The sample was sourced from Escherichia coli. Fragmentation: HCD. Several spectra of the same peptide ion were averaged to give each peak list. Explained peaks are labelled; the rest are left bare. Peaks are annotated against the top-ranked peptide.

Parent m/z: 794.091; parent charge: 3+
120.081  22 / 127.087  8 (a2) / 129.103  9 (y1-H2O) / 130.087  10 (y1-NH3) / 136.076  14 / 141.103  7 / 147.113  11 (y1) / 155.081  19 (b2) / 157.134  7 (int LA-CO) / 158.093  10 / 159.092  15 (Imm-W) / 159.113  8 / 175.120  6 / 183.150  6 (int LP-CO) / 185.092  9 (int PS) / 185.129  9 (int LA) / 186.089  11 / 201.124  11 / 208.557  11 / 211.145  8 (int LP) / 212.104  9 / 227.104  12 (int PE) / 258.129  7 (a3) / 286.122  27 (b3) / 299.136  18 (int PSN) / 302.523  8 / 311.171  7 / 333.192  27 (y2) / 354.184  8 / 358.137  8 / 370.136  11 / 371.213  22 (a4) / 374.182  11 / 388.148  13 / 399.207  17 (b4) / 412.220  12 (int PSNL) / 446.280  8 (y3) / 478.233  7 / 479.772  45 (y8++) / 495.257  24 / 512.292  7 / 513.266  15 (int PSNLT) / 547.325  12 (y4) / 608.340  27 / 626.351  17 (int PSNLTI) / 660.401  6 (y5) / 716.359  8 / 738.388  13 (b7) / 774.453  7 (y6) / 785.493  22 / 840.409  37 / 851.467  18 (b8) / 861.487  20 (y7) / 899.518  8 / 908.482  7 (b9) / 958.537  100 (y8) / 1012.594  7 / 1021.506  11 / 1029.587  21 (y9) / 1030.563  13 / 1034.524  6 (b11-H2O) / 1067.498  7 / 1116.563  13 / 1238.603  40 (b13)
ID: GPMLPELLGGSADLAPSNLTIWK - near certain, 99%
PTMs: none | Protein: Transketolase 2 (tktB, P33570) | Residues: 368-390